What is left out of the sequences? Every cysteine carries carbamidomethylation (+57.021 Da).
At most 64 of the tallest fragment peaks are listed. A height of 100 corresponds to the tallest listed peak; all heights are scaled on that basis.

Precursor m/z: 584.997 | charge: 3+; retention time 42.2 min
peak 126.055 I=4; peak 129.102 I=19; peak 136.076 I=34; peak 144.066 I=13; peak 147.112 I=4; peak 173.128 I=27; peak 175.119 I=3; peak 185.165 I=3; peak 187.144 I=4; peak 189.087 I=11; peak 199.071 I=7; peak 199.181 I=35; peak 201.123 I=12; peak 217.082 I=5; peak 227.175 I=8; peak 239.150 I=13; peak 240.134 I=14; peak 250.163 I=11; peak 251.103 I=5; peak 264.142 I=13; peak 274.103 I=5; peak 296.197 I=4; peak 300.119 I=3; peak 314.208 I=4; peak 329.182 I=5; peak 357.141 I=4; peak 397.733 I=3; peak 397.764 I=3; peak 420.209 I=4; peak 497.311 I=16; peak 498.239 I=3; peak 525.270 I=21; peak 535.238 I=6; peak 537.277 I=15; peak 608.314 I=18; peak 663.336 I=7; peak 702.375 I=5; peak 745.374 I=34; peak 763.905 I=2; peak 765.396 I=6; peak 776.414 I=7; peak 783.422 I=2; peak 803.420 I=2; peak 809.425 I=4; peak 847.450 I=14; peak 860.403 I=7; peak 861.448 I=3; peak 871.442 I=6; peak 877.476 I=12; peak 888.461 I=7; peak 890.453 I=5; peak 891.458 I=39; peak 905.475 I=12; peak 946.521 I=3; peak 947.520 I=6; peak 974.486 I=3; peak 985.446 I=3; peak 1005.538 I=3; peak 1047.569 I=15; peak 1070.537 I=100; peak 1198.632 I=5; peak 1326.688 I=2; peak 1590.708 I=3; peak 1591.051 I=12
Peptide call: LISIQKPIDHASAFGR (prob. 99%)
Modified residues: none
Formula: C79H129N23O22
Monoisotopic mass: 1751.9683 Da
Backbone bonds with an ion: 10 of 15
Organism: Schistosoma mansoni
Annotation:
1070.537 → y10
199.181 → a2
745.374 → y7
608.314 → y6
537.277 → y5
227.175 → b2
860.403 → y8
329.182 → internal SIQ
1198.632 → y11
296.197 → b3-H2O
314.208 → b3
175.119 → y1
1326.688 → y12
763.905 → y14(2+)

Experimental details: The sample was taken from Schistosoma mansoni. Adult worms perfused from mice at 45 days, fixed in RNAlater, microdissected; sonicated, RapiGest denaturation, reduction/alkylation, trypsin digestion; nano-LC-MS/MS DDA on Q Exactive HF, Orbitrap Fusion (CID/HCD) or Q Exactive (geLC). Sample details: material: esophageal fragment; time: adult, 45 days after mouse infection. For digestion, trypsin was used.